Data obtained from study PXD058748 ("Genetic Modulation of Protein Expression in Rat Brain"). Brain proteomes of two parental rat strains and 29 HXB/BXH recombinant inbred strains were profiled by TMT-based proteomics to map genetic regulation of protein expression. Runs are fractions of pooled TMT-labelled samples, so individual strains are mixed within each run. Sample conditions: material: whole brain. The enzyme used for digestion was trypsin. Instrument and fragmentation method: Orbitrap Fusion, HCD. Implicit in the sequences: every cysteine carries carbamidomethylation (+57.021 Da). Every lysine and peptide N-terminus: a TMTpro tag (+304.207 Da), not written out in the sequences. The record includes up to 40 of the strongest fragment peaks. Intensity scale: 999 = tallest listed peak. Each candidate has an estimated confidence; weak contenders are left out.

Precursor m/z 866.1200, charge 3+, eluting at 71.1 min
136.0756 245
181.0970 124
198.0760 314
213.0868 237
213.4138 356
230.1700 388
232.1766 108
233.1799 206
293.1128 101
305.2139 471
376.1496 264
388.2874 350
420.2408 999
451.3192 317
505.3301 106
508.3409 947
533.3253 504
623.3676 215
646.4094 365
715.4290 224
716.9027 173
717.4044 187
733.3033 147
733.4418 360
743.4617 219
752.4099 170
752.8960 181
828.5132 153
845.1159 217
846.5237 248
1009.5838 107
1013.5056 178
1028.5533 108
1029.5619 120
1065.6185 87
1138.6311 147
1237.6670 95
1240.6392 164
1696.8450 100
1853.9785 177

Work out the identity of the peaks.
b1 at 420.2408; y2 at 508.3409; b2 at 533.3253; intact tag at 305.2139; b3 at 646.4094; b4 at 733.4418; y1 at 451.3192; internal PDY at 376.1496; b5 at 846.5237; imm Y at 136.0756; internal PD at 213.0868; b4-18 at 715.4290; y3 at 623.3676; y4 at 752.4099; y8 at 1240.6392; b5-18 at 828.5132; internal PDYLED at 733.3033; b7 at 1138.6311; y6 M+1 at 1029.5619; y6 at 1028.5533; b6 at 1009.5838; a2 at 505.3301; internal YE at 293.1128

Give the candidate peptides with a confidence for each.
DLISLYEAM[Oxidation]PDYLEDGK (0.99)

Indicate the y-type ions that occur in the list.
y1, y2, y3, y4, y6 and y8.

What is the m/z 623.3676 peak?
The m/z 623.3676 peak is y3, meaning the last 3 residues (DGK), charge 1+.